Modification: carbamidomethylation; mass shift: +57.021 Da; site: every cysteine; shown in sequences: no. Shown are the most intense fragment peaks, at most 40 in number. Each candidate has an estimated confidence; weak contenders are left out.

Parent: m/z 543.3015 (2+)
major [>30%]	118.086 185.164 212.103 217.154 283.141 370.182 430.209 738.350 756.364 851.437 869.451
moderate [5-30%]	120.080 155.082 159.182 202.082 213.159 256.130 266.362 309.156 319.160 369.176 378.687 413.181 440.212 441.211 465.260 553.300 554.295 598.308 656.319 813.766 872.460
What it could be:
* NPAFPAGTIVV	0.99
Mods: none | Monoisotopic mass: 1084.5917 Da | Precursor mass error: -3.0 ppm | Backbone bonds with an ion: 6 of 10 | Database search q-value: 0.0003 | Peptide ends: one end was not made by the enzyme | Order taken from the database: N1-P2, P5-T8
Fragment matches:
| m/z | ion |
|---|---|
| 118.09 | y1 |
| 217.15 | y2 |
| 212.10 | b2 |
| 283.14 | b3 |
| 430.21 | b4 |
| 756.36 | b8 |
| 869.45 | b9 |
| 413.18 | b4-17 |
| 738.35 | b8-18 |
| 851.44 | b9-18 |
| 185.16 | internal-IV-28 |
| 213.16 | internal-IV |
| 120.08 | F immonium |

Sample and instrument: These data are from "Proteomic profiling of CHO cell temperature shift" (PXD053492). Organism(s): Cricetulus griseus. The sample: strain: CHO-K1 (monoclonal antibody producing); material: cells; medium: SFM-II; treatment: 37 °C (no shift). The protease used was trypsin. Instrument: Orbitrap Eclipse, HCD.